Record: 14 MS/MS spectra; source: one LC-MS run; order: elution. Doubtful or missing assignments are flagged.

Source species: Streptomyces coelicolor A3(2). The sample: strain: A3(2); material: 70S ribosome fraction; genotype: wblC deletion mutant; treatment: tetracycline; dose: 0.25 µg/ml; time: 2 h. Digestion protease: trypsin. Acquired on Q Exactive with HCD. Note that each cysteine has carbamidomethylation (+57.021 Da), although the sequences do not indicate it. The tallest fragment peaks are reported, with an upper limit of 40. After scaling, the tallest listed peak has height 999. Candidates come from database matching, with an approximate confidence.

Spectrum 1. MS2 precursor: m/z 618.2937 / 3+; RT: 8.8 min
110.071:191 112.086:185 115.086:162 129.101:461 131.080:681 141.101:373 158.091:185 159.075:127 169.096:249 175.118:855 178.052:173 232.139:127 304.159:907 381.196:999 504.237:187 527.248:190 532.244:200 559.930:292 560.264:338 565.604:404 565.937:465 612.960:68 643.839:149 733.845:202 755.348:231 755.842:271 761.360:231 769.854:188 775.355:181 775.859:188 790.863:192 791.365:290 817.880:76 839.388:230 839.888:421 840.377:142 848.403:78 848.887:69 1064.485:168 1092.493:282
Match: SAPATSREYETRAEER (good)
Elemental formula: C75H121N25O30 | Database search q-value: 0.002 | Measured neutral mass: 1851.859 Da | Residues whose order the peaks leave open: S1-A2, P3-E8, Y9-E10, T11-R12, A13-E14
Annotation:
- imm. R-NH3, 112.086
- a2+, 131.080
- internal-AP-CO, 141.101
- y1-NH3+, 158.091
- b2+, 159.075
- internal-AP, 169.096
- y1+, 175.118
- y2+, 304.159
- y6++, 381.196
- y4+, 504.237
- y8++, 527.248
- y14+++, 565.604
- y14+++ M+1, 565.937
- y12-NH3++, 755.348
- b14++, 775.355
- b14++ M+1, 775.859
- y13-NH3++, 790.863
- y13-NH3++ M+1, 791.365
- y14-NH3++, 839.388
- b15++, 839.888
- b10+, 1092.493

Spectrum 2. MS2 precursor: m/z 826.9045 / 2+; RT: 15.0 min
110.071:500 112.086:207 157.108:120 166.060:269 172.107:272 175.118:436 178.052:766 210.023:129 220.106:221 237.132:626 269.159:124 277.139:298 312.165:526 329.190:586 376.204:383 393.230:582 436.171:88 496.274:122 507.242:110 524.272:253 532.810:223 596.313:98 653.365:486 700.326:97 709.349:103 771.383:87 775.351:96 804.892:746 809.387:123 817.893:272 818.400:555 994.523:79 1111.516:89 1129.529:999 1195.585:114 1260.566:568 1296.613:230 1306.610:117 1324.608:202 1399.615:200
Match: VHRMPGSIGGCATPGR (good)
Elemental formula: C67H113N25O20S2 | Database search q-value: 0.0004 | Measured neutral mass: 1651.794 Da | Residues whose order the peaks leave open: V1-H2, P5-I8, G9-T13, P14-G15
Annotation:
- imm. H, 110.071
- imm. R-NH3, 112.086
- y1-H2O+, 157.108
- y1+, 175.118
- b2+, 237.132
- y3-NH3+, 312.165
- y3+, 329.190
- b3-NH3+, 376.204
- b3+, 393.230
- a4+, 496.274
- b4-NH3+, 507.242
- b4+, 524.272
- y7-H2O+, 700.326
- y8+, 775.351
- p-H2O++, 817.893
- p-NH3++, 818.400
- y12-H2O+, 1111.516
- y12+, 1129.529
- y13+, 1260.566
- a13+, 1296.613
- b13-H2O+, 1306.610
- b13+, 1324.608

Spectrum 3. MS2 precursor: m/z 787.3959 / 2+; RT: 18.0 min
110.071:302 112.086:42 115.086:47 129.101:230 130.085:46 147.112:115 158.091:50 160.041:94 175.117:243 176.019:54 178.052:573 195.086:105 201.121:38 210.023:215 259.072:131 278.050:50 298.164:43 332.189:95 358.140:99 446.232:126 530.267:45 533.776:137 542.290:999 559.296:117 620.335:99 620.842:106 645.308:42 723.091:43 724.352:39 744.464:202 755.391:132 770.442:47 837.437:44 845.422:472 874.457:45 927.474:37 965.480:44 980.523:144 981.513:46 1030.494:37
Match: (-17.03)-QM(+15.99)VVHGHIQVNGQK (firm)
Elemental formula: C67H108N22O20S | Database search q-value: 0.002 | Measured neutral mass: 1572.777 Da | Residues whose order the peaks leave open: Q1-M2, G6-V10, G12-Q13
Annotation:
- imm. H, 110.071
- y1-H2O+, 129.101
- y1-NH3+, 130.085
- y1+, 147.112
- b2+, 259.072
- y3+, 332.189
- b3+, 358.140
- y4+, 446.232
- b5-CH4SO+, 530.267
- y10++, 559.296
- b7-CH4SO+, 724.352
- p-CH4SO++, 755.391
- y9+, 980.523

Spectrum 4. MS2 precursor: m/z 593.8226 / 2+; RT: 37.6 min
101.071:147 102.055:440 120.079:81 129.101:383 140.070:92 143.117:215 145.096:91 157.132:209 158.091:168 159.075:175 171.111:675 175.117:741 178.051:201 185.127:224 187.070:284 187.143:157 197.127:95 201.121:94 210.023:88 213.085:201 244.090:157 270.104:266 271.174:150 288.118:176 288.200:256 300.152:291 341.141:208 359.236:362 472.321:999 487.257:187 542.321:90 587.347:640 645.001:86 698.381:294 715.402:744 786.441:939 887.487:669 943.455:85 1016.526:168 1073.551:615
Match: LGETAQDLALR (firm)
Elemental formula: C50H87N15O18 | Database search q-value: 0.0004 | Measured neutral mass: 1185.631 Da | Residues whose order the peaks leave open: none
Annotation:
- imm. Q, 101.071
- imm. E, 102.055
- a2+, 143.117
- internal-LA-CO, 157.132
- y1-NH3+, 158.091
- internal-GE-CO, 159.075
- b2+, 171.111
- y1+, 175.117
- internal-LA, 185.127
- internal-GE, 187.070
- internal-QD, 244.090
- internal-GET-H2O, 270.104
- y2-NH3+, 271.174
- internal-GET, 288.118
- y2+, 288.200
- b3+, 300.152
- y3+, 359.236
- y4+, 472.321
- y5+, 587.347
- y6-NH3+, 698.381
- y6+, 715.402
- y7+, 786.441
- y8+, 887.487
- y9+, 1016.526
- y10+, 1073.551

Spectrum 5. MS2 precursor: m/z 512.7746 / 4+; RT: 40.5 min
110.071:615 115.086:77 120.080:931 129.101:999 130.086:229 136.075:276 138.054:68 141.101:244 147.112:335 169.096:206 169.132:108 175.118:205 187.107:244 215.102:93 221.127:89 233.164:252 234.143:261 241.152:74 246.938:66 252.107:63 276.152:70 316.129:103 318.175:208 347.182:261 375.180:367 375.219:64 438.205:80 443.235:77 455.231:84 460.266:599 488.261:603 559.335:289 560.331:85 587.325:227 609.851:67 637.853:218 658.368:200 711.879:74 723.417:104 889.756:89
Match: RSMIVPAM(+15.99)LGHTIAVHNGK (good)
Elemental formula: C88H150N28O24S2 | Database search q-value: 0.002 | Measured neutral mass: 2047.069 Da | Residues whose order the peaks leave open: R1-M3, P6-V15, N17-G18
Annotation:
- imm. H, 110.071
- y1-H2O+, 129.101
- y1-NH3+, 130.086
- y1+, 147.112
- y2-NH3+, 187.107
- internal-PAM(+15.99), 316.129
- y3+, 318.175
- a3+, 347.182
- b3+, 375.180
- y4-NH3+, 438.205
- y4+, 455.231
- a4+, 460.266
- b4+, 488.261
- a5+, 559.335
- b5+, 587.325

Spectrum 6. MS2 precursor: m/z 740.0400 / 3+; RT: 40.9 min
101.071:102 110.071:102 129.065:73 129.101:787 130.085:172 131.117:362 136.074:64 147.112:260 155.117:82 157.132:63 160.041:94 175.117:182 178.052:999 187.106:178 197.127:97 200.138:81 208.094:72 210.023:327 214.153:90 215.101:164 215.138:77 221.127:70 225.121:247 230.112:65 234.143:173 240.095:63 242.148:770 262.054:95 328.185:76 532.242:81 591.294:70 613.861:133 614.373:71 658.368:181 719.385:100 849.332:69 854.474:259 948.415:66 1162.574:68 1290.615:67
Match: IQIAGTDTQQSDQIKEDLSK (good)
Elemental formula: C92H156N26O37 | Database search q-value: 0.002 | Measured neutral mass: 2217.098 Da | Residues whose order the peaks leave open: I1-Q2, I3-Q10, S11-I14, E16-L18
Annotation:
- imm. Q, 101.071
- y1-H2O+, 129.101
- y1-NH3+, 130.085
- y1+, 147.112
- a2+, 214.153
- b2-NH3+, 225.121
- internal-AGT, 230.112
- y2+, 234.143
- b2+, 242.148
- y5+, 591.294
- y6+, 719.385
- y10+, 1162.574

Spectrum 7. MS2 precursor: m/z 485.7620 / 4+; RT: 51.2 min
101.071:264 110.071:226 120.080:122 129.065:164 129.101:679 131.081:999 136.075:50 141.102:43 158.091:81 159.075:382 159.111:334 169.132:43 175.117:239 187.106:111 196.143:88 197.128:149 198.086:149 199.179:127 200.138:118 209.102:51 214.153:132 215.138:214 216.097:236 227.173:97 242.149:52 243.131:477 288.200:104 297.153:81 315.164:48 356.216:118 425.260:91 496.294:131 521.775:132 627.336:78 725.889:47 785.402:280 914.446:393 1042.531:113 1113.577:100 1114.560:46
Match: SAGASVQLLAKEGTMAHLR (firm)
Elemental formula: C82H142N26O26S | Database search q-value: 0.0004 | Measured neutral mass: 1939.019 Da | Residues whose order the peaks leave open: S1-A2, A4-L9, G13-T14
Annotation:
- imm. Q, 101.071
- imm. H, 110.071
- internal-AG, 129.065
- a2+, 131.081
- y1-NH3+, 158.091
- b2+, 159.075
- internal-SV-CO, 159.111
- y1+, 175.117
- internal-SV, 187.106
- b3-H2O+, 198.086
- internal-LL-CO, 199.179
- internal-AK, 200.138
- internal-AH, 209.102
- internal-QL-CO, 214.153
- b3+, 216.097
- internal-LL, 227.173
- internal-QL, 242.149
- y2+, 288.200
- internal-SVQ-H2O, 297.153
- internal-SVQ, 315.164
- y3+, 425.260
- y4+, 496.294
- y9++, 521.775
- y5+, 627.336
- y13-NH3++, 725.889
- y7+, 785.402
- y8+, 914.446
- y9+, 1042.531
- y10+, 1113.577

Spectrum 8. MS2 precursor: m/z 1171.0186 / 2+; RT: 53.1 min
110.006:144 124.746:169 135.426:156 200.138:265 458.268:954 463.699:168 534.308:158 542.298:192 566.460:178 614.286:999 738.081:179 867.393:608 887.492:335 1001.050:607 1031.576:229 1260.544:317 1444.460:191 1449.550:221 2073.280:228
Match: RGGEVDYVPGDDVDYMDVSPR (tentative)
Measured neutral mass: 2340.023 Da
Annotation:
- y4+, 458.268
- b6+, 614.286
- y7+, 867.393
- b12+, 1260.544

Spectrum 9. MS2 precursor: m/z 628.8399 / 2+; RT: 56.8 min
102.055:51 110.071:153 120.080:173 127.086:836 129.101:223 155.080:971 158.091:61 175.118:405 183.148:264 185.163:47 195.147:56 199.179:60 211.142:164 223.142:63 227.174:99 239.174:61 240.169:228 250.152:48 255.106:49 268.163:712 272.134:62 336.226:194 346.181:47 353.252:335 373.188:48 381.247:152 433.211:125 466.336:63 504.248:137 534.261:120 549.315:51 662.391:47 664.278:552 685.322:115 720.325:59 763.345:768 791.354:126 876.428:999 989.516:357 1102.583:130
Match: GPLLLVCASGNR (firm)
Elemental formula: C53H93N17O16S | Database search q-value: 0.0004 | Measured neutral mass: 1255.665 Da | Residues whose order the peaks leave open: G1-P2, G10-N11
Annotation:
- a2+, 127.086
- b2+, 155.080
- y1-NH3+, 158.091
- y1+, 175.118
- internal-PL-CO, 183.148
- internal-LL-CO, 199.179
- internal-PL, 211.142
- internal-LL, 227.174
- a3+, 240.169
- b3-H2O+, 250.152
- b3+, 268.163
- y2-NH3+, 272.134
- y3+, 346.181
- a4+, 353.252
- internal-LVC, 373.188
- b4+, 381.247
- y4+, 433.211
- y5+, 504.248
- y6+, 664.278
- y7+, 763.345
- y8+, 876.428
- y9+, 989.516
Likely interfering peptide: EVTFHAPLVVAADGNSTR, charge 3, m/z 628.66; its peaks: y5+ 534.261, b6+ 685.322, y7+ 720.325, y8+ 791.354, y11+ 1102.583

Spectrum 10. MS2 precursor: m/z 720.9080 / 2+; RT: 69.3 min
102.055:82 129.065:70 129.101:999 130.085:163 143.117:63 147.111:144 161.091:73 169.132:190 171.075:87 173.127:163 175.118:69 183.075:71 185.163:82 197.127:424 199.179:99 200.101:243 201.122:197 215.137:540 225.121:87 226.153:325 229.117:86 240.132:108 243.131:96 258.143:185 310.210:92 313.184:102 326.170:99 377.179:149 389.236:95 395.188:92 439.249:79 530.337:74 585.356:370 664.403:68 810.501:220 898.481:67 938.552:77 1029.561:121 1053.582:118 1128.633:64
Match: AQLVEAIADKLGGR (good)
Elemental formula: C62H109N19O20 | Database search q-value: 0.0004 | Measured neutral mass: 1439.801 Da | Residues whose order the peaks leave open: A1-Q2, E5-D9, K10-G13
Annotation:
- imm. E, 102.055
- y1+, 175.118
- b2-NH3+, 183.075
- b2+, 200.101
- b3+, 313.184
- y5+, 530.337
- y10+, 1029.561
- y11+, 1128.633

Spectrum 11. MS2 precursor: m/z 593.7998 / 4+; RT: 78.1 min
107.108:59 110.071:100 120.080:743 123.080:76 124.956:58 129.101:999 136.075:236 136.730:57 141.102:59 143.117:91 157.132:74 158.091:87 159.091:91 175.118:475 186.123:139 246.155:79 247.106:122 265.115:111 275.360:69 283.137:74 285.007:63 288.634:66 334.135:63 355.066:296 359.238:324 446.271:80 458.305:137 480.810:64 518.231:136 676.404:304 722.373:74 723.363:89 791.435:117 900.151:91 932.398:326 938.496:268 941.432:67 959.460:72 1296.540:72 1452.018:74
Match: EYSRLEGDALDGKFDAFVLAR (good)
Elemental formula: C106H162N28O34 | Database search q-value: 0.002 | Measured neutral mass: 2371.170 Da | Residues whose order the peaks leave open: E1-K13, A16-F17
Annotation:
- imm. F, 120.080
- imm. Y, 136.075
- y1-NH3+, 158.091
- y1+, 175.118
- internal-GK, 186.123
- y2+, 246.155
- a2+, 265.115
- internal-FDA, 334.135
- y3+, 359.238
- y4+, 458.305
- b4-H2O+, 518.231
- y6+, 676.404
- y7+, 791.435
- b8-H2O+, 932.398
- y8+, 938.496

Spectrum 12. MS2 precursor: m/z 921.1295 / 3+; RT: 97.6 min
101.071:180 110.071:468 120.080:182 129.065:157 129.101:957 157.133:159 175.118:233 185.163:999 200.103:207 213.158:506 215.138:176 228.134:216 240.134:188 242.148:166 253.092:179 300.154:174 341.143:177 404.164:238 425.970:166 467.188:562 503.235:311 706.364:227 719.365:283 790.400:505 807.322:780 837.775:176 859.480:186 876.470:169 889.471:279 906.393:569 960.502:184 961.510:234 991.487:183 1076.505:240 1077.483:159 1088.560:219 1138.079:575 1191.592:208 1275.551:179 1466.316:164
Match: HDVDPNEVVAVGDEIEALVLQKEDK (good)
Elemental formula: C119H193N31O44 | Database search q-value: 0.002 | Measured neutral mass: 2760.367 Da | Residues whose order the peaks leave open: H1-D2, V3-D4, P5-E7, V11-L18, V19-K25
Annotation:
- imm. Q, 101.071
- imm. H, 110.071
- y1-H2O+, 129.101
- internal-AVG, 228.134
- b2+, 253.092
- internal-PNE, 341.143
- b7++, 404.164
- b4+, 467.188
- b9++, 503.235
- b7+, 807.322
- y7+, 859.480
- b8+, 906.393
- b10+, 1076.505

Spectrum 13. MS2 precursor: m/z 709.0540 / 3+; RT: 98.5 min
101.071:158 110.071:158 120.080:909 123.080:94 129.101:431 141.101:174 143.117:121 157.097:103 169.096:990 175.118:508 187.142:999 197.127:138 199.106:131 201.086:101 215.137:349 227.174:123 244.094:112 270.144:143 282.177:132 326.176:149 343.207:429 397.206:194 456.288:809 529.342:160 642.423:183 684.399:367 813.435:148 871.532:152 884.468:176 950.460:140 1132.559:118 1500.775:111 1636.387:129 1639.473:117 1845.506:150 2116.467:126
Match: TITPALPAVETFAELDLPAR (good)
Elemental formula: C97H157N23O30 | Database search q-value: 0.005 | Measured neutral mass: 2124.140 Da | Residues whose order the peaks leave open: T1-I2, T3-F12, L15-D16, P18-A19
Annotation:
- imm. F, 120.080
- internal-PA-CO, 141.101
- internal-PA, 169.096
- y1+, 175.118
- a2+, 187.142
- b2-H2O+, 197.127
- internal-TP, 199.106
- internal-AE, 201.086
- b2+, 215.137
- internal-TPA, 270.144
- internal-PAL, 282.177
- y3-NH3+, 326.176
- y3+, 343.207
- internal-PAVE, 397.206
- y4+, 456.288
- y6+, 684.399
- y7+, 813.435
- y8+, 884.468

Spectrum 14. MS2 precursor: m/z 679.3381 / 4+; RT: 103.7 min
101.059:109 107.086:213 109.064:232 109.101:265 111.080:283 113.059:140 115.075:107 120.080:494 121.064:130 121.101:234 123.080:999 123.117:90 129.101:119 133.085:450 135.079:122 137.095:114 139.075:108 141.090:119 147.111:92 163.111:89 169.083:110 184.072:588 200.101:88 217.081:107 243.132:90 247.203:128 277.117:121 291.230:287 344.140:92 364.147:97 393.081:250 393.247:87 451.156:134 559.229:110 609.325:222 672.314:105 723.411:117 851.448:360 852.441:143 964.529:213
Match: LSQDDLLAQFEEM(+15.99)TLIELSEFVK (good)
Elemental formula: C121H192N26O42S | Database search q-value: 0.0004 | Measured neutral mass: 2713.323 Da | Residues whose order the peaks leave open: L1-D5, L7-L15, E17-L18, S19-E20, F21-V22
Annotation:
- imm. F, 120.080
- y1-H2O+, 129.101
- y1+, 147.111
- internal-DDL, 344.140
- internal-SEF, 364.147
- y3+, 393.247
- b5+, 559.229
- y5+, 609.325
- b6+, 672.314
- y7+, 851.448
- y8+, 964.529